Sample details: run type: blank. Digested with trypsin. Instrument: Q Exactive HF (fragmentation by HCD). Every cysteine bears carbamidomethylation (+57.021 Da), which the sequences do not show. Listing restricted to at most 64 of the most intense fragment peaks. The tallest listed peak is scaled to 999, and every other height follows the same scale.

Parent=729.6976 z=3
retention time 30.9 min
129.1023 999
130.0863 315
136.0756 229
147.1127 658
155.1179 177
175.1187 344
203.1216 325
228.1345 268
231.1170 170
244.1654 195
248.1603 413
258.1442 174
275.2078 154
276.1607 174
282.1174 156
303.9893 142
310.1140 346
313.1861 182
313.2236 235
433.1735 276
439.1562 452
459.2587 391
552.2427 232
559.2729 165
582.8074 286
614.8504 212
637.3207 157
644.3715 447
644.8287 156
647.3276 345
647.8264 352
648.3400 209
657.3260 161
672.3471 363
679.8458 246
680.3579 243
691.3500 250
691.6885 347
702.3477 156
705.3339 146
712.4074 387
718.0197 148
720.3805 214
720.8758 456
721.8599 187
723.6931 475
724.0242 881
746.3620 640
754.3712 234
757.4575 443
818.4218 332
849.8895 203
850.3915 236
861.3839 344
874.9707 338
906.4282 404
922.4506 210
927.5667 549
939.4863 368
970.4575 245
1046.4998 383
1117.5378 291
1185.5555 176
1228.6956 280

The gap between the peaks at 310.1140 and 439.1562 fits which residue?
Observed 129.0422, residue mass 129.0426, matched to glutamate (E).

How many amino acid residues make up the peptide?
18 amino acid residues.

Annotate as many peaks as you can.
147.1127 y1
248.1603 y2
582.8074 y9^2+
647.3276 y10^2+
754.3712 y12^2+
818.4218 y13^2+
874.9707 y14^2+
939.4863 y15^2+
672.3471 y16^3+
691.3500 y17^3+
310.1140 b3
439.1562 b4
552.2427 b5
849.8895 b14^2+
906.4282 b15^2+
970.4575 b16^2+
129.1023 y1-18
130.0863 y1-17
282.1174 a3
723.6931 p-18^3+
724.0242 p-17^3+
647.8264 y10^2+ 13C
691.6885 y17^3+ 13C
850.3915 b14^2+ 13C

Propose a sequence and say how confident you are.
1) N(+0.98)GHEIKVDEERENFLQTK (prob. 0.95)